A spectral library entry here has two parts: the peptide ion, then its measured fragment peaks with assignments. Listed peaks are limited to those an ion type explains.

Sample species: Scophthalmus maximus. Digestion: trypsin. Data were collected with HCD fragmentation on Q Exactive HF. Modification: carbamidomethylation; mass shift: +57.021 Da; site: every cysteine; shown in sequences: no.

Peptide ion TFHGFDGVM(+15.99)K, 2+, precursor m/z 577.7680
(110.071, 1.00) H immonium
(120.080, 0.35) F immonium
(129.102, 0.81) y_1-H2O
(130.087, 0.32) y_1-NH3
(147.113, 0.58) y_1
(221.128, 0.37) a_2
(249.124, 0.14) b_2
(294.148, 0.16) y_2
(386.181, 0.18) b_3
(421.710, 0.42) y_8-CH4SO++
(450.238, 0.16) y_4
(453.710, 0.71) y_8++
(545.766, 0.29) p-CH4SO++
(565.265, 0.15) y_5
(705.357, 0.27) y_7-CH4SO
(769.351, 0.37) y_7
(842.410, 0.16) y_8-CH4SO
P(correct): 99%

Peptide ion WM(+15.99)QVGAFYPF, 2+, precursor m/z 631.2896
(120.081, 0.17) F immonium
(136.076, 0.21) Y immonium
(159.092, 0.04) W immonium
(191.118, 0.10) internal-AF-CO
(200.140, 0.20) internal-QV-CO
(219.113, 0.11) internal-AF
(228.135, 0.04) internal-QV
(263.139, 1.00) y_2
(334.122, 0.04) b_2
(426.203, 0.05) y_3
(462.181, 0.05) b_3
(689.307, 0.05) b_6
(808.383, 0.03) a_7
(819.344, 0.03) b_7-NH3
(836.373, 0.07) b_7
(935.446, 0.03) b_8-CH4SO
(999.441, 0.02) b_8
P(correct): 95%
Runners-up: W(+15.99)MQVGAFYPF, 5%